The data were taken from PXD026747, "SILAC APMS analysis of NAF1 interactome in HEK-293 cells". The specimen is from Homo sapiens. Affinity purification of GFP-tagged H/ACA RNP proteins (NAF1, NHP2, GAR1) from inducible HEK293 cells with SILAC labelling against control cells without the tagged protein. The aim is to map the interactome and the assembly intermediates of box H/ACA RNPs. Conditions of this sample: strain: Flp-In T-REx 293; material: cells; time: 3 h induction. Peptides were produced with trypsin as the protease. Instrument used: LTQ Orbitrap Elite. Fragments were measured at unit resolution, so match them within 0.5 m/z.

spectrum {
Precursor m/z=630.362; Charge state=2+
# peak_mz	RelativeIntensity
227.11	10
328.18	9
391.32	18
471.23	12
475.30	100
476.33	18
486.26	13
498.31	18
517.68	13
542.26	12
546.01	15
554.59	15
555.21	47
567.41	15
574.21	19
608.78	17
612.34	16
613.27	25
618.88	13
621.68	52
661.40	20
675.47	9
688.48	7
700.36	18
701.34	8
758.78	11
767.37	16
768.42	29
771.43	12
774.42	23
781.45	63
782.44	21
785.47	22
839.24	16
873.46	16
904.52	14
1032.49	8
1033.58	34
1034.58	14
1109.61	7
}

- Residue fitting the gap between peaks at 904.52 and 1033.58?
  Between the peaks lies a gap of 129.06, matching glutamate (E), for which the residue mass is 129.04.

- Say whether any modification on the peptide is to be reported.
  Modified: yes (a SILAC label on K11).

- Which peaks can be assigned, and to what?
  y4 (475.30), y6 (675.47), y8 (904.52), y9 (1033.58), b2 (227.11), b4 (471.23), b7 (785.47), b10 (1109.61), y7-18 (771.43), b5-18 (567.41), b7-18 (767.37), b7-17 (768.42), a3 (328.18), p-18^2 (621.68), y4+i (476.33), y9+i (1034.58)

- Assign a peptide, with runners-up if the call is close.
  ILEDNSIPQVK(+4.03)
Est. probability: 99%
Alternative assignments: n/a

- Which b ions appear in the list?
  b2, b4, b7 and b10.

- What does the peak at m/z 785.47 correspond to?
  Assignment for m/z 785.47: b7, i.e. the first 7 residues (ILEDNSI), charge 1+.

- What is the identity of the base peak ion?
  The m/z 475.30 peak is y4, meaning the last 4 residues (PQVK), charge 1+.